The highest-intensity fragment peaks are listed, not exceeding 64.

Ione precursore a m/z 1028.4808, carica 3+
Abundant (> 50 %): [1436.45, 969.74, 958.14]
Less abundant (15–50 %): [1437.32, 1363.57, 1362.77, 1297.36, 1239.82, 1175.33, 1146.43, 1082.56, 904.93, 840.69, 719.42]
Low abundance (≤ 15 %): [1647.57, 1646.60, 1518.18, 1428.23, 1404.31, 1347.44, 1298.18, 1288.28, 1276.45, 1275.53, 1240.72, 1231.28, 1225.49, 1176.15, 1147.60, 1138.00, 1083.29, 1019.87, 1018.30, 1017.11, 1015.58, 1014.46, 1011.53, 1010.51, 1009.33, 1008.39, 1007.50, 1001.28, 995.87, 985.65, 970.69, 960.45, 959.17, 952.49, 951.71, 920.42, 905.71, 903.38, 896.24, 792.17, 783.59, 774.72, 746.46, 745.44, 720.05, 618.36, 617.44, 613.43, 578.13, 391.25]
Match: VIFMDEGQIIEENQPDAFFDKPESER
Match probability: 99%
Next best: -
Molecular formula: C136H203N33O47S
Calculated mass: 3082.4230 Da
Precursor mass error: -0.8 ppm
Matched intensity: 71%
Backbone bonds with an ion: 16 of 25
Precursor neutral mass: 3082.421 Da
Peak labels:
391.25: y3
617.44: y5
745.44: y6
1007.50: y8
1225.49: y10
719.42: y12 2+
840.69: y14 2+
904.93: y15 2+
969.74: y16 2+
1082.56: y18 2+
1175.33: y20 2+
1239.82: y21 2+
1297.36: y22 2+
1362.77: y23 2+
1436.45: y24 2+
958.14: y24 3+
792.17: b7
920.42: b8
1275.53: b11
1646.60: b14
1017.11: y17-H2O 2+
951.71: y24-H2O 3+
1146.43: b10 or y19 2+
618.36: y5 isotope
746.46: y6 isotope
1276.45: b11 isotope
1647.57: b14 isotope

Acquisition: Species listed for the study: Bathymodiolus thermophilus and Bathymodiolus azoricus. Sample conditions: material: gill tissue. The proteins underwent trypsin digestion. Fragment masses are of low resolution, good to about 0.5 m/z.